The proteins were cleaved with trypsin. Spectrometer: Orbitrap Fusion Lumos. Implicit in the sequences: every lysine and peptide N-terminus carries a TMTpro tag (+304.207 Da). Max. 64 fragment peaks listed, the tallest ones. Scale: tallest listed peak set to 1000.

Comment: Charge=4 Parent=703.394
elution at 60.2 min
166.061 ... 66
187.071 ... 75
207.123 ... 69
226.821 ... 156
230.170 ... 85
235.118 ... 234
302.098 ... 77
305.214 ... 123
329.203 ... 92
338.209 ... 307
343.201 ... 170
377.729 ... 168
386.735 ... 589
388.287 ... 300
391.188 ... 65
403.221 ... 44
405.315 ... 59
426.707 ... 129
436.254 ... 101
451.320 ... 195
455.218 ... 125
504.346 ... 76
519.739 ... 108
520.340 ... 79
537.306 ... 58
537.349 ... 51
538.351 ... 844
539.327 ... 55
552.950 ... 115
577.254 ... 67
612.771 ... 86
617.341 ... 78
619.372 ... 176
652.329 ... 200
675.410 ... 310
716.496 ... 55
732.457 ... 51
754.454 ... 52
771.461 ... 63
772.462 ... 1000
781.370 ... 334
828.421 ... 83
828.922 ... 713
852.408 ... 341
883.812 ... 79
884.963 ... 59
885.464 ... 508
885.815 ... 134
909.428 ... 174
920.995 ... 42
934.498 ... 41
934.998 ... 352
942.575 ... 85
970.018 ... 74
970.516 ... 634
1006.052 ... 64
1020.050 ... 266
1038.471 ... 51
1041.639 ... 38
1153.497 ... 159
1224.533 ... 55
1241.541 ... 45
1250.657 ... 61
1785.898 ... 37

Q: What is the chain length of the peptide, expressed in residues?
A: 18 amino acid residues.

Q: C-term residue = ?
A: Lysine, K.

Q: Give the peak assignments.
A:
451.320 y1 +K
538.351 y2 +S
675.410 y3 +H
338.209 y3²⁺
772.462 y4 +P
386.735 y4²⁺
942.575 y6 +AV
1041.639 y7 +V
436.254 b1 +M
537.306 b2 +T
652.329 b3 +D
781.370 b4 +E
852.408 b5 +A
909.428 b6 +G
1038.471 b7 +E
1153.497 b8 +D
1224.533 b9 +A
828.922 b10²⁺ +K
885.464 b11²⁺ +L
934.998 b12²⁺ +V
970.516 b13²⁺ +A
1020.050 b14²⁺ +V
520.340 y2-H2O
329.203 y3-H2O²⁺
754.454 y4-H2O
377.729 y4-H2O²⁺
187.071 internal-GE
207.123 internal-PH-CO
235.118 internal-PH
302.098 internal-GED
504.346 internal-AK
619.372 internal-DAK
716.496 internal-AKLV
732.457 internal-DAKL
305.214 intact tag

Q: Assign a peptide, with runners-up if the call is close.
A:
1. MTDEAGEDAKLVAVPHSK | 99%